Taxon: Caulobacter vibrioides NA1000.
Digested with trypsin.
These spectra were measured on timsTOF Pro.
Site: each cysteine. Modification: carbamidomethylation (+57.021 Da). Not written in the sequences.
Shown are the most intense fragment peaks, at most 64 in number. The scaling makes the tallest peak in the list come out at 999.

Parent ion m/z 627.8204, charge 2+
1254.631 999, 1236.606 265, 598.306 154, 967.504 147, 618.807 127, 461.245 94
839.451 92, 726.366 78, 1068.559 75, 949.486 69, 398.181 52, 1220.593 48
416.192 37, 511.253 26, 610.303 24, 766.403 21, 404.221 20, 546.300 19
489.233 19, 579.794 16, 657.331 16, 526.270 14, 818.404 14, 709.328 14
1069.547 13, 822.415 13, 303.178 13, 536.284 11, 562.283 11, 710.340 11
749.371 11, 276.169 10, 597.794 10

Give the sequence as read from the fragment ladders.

The precursor ion (m/z 627.8204, charge 2+) has a neutral mass of 1253.626 Da.

Stepping through the y ions from the C-terminus, beginning from water plus a proton (19.018):
y2 276.169: +257.151 = a gap consistent with E + K, or R + T
y3 404.221: +128.052 = Q
y4 461.245: +57.024 = G
y5 598.306: +137.061 = H
y6 726.366: +128.060 = Q
y7 839.451: +113.085 = L/I
y8 967.504: +128.053 = Q
y9 1068.559: +101.055 = T
Going from the last y ion to the whole peptide (MH+): 186.07 = W

b series, N-terminal end first, starting from the mass of a proton (1.007):
b? 416.192: +415.185 = a gap of unknown composition
b? 657.331: +241.139 = a gap consistent with L/I + Q

Partial sequence: WTQLQHGQ{257.151}. Each L may be isoleucine.

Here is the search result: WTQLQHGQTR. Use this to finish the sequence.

257.151 = TR (calculated 257.149)
Peptide mass: 1253.627 Da (calculated).

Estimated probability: 0.99
Labelled peaks:
- 276.169: y2
- 398.181: b3-H2O
- 404.221: y3
- 416.192: b3
- 461.245: y4
- 526.270: y9-NH3^2
- 598.306: y5
- 618.807: prec-H2O^2
- 657.331: b5
- 709.328: y6-NH3
- 726.366: y6
- 822.415: y7-NH3
- 839.451: y7
- 949.486: y8-H2O
- 967.504: y8
- 1068.559: y9
- 1254.631: prec